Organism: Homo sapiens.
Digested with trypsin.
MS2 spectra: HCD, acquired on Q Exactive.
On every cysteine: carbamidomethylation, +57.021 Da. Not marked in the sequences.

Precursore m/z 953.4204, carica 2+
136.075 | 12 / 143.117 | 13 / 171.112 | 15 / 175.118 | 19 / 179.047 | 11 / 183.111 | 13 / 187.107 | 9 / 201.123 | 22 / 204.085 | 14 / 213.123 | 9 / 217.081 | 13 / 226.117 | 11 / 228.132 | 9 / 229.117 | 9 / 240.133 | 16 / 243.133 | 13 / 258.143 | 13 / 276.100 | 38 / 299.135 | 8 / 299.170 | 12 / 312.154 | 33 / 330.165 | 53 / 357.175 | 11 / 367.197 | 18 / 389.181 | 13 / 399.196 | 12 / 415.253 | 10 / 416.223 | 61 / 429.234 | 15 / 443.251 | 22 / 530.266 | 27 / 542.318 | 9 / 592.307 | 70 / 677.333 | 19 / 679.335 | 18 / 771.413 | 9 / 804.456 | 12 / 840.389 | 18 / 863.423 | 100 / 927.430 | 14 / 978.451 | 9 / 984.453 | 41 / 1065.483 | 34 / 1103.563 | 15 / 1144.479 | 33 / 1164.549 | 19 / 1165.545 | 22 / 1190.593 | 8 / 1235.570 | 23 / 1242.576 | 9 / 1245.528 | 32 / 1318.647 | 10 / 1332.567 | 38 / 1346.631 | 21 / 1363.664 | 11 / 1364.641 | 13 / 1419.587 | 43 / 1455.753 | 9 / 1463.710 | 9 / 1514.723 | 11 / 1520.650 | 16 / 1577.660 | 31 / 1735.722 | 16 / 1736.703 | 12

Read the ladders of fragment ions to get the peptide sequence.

Charge 2+ and m/z 953.4204 put the neutral mass of the precursor at 1904.826 Da.

Reading the y ions from the C-terminus, with water plus a proton (19.018) as the start:
y1 175.118: +156.100 = R
y? 416.223: +241.105 = a gap of unknown composition
y? 530.266: +114.043 = N
y? 677.333: +147.067 = F
y? 840.389: +163.056 = Y
y? 927.430: +87.041 = S
y? 984.453: +57.023 = G
y? 1144.479: +160.026 = C(+57.02)
y? 1245.528: +101.049 = T
y? 1332.567: +87.039 = S
y? 1419.587: +87.020 = S
y? 1520.650: +101.063 = T
y? 1577.660: +57.010 = G
y? 1735.722: +158.062 = a gap that fits A + S, or G + T (order open)
From the final y ion to the full peptide (MH+): 170.11 = a gap that fits A + V, or G + L/I (order open)

Starting from a proton (1.007), the b series reads from the N-terminus:
b2 171.112: +170.105 = a gap that fits A + V, or G + L/I (order open)
b3 258.143: +87.031 = S

From b 258.143, y 1577.660 and the neutral mass: 71.04 = A

Partial sequence: <gap 170.105>SAGTSSTCGSYFN<gap 241.105>R.

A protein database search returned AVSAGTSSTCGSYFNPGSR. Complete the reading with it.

AV accounts for the 170.105 gap (calc. 170.106).
PGS accounts for the 241.105 gap (calc. 241.106).
Its calculated mass is 1904.832 Da, and the precursor gives 1904.826.

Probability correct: 0.99
Peak assignments:
ion	m/z
imm Y	136.08
a2	143.12
b2	171.11
y1	175.12
b3-H2O	240.13
b3	258.14
y4-NH3	399.20
y4	416.22
y5	530.27
y6	677.33
y7	840.39
y8	927.43
y9	984.45
y10	1144.48
y11	1245.53
y12	1332.57
y13	1419.59
y14	1520.65
y15	1577.66
y17	1735.72